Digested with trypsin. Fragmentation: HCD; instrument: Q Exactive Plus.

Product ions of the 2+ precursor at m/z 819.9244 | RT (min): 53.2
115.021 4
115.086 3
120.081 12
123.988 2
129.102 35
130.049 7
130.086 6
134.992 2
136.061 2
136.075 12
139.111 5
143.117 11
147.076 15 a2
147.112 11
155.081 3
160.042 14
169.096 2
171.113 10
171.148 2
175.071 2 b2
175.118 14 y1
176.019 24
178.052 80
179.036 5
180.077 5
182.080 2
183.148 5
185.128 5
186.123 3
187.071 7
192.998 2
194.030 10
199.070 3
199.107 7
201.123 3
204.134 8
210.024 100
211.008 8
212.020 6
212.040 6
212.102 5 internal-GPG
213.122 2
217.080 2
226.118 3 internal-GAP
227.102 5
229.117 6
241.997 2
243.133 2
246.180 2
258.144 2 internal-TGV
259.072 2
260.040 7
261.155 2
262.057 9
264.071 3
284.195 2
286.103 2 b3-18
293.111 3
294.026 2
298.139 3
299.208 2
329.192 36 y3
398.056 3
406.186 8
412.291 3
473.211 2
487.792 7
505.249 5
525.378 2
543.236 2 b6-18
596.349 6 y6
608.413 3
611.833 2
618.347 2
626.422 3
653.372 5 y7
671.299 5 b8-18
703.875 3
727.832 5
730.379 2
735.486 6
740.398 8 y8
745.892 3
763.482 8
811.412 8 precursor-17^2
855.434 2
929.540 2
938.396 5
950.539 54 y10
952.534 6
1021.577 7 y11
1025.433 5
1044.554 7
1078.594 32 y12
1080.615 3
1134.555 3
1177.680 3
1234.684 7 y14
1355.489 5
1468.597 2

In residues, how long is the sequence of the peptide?
18 residues.

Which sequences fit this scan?
1) SSETGVGAPISGPGIPGR (confidence 99%)